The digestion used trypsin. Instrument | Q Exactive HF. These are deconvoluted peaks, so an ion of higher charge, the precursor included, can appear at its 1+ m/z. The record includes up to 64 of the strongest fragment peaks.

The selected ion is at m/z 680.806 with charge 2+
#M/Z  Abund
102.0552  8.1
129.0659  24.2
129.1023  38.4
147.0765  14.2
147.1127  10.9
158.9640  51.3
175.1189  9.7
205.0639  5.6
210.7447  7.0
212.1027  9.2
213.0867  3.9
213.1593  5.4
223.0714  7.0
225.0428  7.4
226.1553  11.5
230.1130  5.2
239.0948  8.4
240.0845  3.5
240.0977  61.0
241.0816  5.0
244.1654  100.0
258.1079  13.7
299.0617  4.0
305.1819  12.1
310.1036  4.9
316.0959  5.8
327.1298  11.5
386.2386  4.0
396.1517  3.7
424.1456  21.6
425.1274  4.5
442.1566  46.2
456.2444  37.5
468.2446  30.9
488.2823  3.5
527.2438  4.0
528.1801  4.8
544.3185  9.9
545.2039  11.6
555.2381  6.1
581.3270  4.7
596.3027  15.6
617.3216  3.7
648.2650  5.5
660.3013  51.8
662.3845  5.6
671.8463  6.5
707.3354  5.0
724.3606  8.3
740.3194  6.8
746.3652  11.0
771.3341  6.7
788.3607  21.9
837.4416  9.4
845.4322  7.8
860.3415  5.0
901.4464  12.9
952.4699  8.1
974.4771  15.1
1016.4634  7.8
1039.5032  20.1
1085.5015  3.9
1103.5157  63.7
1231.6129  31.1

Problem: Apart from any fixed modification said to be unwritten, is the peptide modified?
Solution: Yes, the peptide is modified: oxidation on M8.

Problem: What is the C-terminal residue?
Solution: Lysine [K].

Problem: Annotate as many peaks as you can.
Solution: 147.1127 -> y1 +K, 244.1654 -> y2 +P, 456.2444 -> y4 +PD, 660.3013 -> y6 +GM[Oxidation], 788.3607 -> y7 +Q, 901.4464 -> y8 +L, 1016.4634 -> y9 +D, 258.1079 -> b2 +EQ, 129.1023 -> y1-H2O, 226.1553 -> y2-H2O, 596.3027 -> y6-CH4SO, 724.3606 -> y7-CH4SO, 771.3341 -> y7-NH3, 837.4416 -> y8-CH4SO, 952.4699 -> y9-CH4SO, 1039.5032 -> y10-CH4SO, 1085.5015 -> y10-H2O, 240.0977 -> b2-H2O, 241.0816 -> b2-NH3, 327.1298 -> b3-H2O, 442.1566 -> b4-H2O, 555.2381 -> b5-H2O, 740.3194 -> b7-H2O, 102.0552 -> a1, 230.1130 -> a2, 205.0639 -> int(GM[Oxidation]), 213.0867 -> int(PD)

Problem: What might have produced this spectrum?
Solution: EQSDLQGM[Oxidation]PDPK
Confidence: 99%